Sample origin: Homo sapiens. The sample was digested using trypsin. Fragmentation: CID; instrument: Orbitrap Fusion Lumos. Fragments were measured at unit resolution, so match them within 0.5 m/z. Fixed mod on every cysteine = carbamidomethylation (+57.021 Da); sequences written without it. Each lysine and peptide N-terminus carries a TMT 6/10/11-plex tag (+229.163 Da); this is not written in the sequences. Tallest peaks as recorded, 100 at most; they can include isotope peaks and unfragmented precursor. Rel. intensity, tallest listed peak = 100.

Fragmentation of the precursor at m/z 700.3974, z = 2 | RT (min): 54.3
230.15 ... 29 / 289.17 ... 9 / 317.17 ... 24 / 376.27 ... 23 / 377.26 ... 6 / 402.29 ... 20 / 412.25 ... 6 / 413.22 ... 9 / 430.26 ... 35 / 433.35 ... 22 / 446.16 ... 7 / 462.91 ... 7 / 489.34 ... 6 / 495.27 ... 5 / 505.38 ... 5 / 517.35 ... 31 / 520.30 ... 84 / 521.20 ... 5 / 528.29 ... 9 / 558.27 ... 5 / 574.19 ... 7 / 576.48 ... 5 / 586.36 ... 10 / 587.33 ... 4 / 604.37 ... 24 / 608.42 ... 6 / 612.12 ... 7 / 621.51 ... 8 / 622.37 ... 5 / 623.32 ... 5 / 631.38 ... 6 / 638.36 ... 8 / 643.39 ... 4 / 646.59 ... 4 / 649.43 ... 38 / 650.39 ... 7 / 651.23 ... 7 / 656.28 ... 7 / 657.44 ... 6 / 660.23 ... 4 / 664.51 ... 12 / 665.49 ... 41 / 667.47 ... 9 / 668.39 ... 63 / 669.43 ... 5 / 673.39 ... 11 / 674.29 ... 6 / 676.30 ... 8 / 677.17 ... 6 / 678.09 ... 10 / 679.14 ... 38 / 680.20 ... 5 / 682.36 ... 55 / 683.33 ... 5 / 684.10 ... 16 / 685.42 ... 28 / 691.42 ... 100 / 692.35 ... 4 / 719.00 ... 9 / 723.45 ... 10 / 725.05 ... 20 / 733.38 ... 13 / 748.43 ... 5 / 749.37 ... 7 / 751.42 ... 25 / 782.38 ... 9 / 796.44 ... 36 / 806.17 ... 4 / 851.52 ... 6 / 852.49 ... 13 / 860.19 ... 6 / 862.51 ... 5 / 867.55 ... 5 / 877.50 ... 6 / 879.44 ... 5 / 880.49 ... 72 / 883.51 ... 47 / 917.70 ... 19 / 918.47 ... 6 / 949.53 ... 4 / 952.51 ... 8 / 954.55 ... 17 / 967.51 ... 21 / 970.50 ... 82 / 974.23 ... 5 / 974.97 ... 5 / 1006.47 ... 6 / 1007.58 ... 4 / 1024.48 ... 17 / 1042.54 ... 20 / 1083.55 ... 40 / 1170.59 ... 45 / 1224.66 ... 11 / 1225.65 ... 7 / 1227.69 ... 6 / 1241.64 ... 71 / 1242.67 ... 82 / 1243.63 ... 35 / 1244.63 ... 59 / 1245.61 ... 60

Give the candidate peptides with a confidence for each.
1. SLSSFESGK (0.99)

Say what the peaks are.
691.42 is parent-H2O^2+, 520.30 is y3, 970.50 is y7, 880.49 is b6, 883.51 is y6, 1083.55 is y8, 649.43 is y4, 796.44 is y5, 430.26 is b2, 517.35 is b3, 751.42 is b5, 604.37 is b4, 317.17 is b1, 376.27 is y1, 433.35 is y2, 967.51 is b7, 402.29 is a2, 1024.48 is b8, 733.38 is b5-H2O, 852.49 is a6, 723.45 is a5, 586.36 is b4-H2O, 413.22 is b2-NH3, 289.17 is a1, 952.51 is y7-H2O, 650.39 is y4 isotope, 631.38 is y4-H2O, 489.34 is a3, 412.25 is b2-H2O, 1006.47 is b8-H2O, 377.26 is y1 isotope, 862.51 is b6-H2O, 521.20 is y3 isotope, 587.33 is b4-H2O isotope, 949.53 is b7-H2O, 1007.58 is b8-H2O isotope

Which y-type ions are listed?
y1, y2, y3, y4, y5, y6, y7 and y8.

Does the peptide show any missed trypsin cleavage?
Count: 0.